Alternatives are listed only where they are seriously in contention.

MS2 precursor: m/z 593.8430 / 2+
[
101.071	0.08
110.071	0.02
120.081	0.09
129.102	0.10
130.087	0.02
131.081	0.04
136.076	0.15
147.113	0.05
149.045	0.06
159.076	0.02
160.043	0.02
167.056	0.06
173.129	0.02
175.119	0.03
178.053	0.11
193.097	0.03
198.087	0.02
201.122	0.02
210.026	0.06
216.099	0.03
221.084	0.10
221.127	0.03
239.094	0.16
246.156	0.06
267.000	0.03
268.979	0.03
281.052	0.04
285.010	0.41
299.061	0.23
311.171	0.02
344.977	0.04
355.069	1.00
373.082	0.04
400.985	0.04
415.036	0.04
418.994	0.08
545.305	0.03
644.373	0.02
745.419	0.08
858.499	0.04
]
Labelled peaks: y1 +R at 175.119, y2 +A at 246.156, y5 +ALD at 545.305, y6 +V at 644.373, y7 +T at 745.419, y8 +L at 858.499, b2 +LS at 201.122, b3-H2O at 311.171, a2 at 173.129, imm Q at 101.071
Proposed peptide: LSQLTVALDAR (90%)
Elemental formula: C51H91N15O17
Precursor mass error: -0.2 ppm
Intensity explained: 11%
Cleavages seen: 7 of 10
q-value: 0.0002

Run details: Digestion protease: trypsin. These spectra were measured on Orbitrap Fusion. Note that fragments of known charge are reported as if singly charged.